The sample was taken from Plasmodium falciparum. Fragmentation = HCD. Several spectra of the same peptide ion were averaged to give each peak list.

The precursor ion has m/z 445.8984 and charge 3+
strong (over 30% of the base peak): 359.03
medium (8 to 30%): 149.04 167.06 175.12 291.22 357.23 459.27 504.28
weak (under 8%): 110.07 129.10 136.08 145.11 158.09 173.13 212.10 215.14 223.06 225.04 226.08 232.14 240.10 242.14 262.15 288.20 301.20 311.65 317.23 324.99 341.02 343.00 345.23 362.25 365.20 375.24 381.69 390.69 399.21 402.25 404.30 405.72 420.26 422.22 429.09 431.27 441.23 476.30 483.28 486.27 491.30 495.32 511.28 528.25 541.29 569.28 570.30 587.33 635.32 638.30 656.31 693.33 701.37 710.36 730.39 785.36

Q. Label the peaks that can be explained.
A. 175.12 is y1 +R, 288.20 is y2 +L, 375.24 is y3 +S, 504.28 is y4 +E, 635.32 is y5 +M, 232.14 is b1 +(itraq4)-S, 345.23 is b2 +L, 459.27 is b3 +N, 587.33 is b4 +Q, 701.37 is b5 +N, 158.09 is y1-NH3, 357.23 is y3-H2O, 486.27 is y4-H2O, 570.30 is b4-NH3, 317.23 is a2, 431.27 is a3, 145.11 is intact tag

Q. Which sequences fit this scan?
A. (itraq4)-SLNQNMESLR, very high

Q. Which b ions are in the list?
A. b1, b2, b3, b4 and b5.

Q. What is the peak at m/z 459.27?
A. m/z 459.27 corresponds to b3, i.e. the first 3 residues (SLN), charge 1+.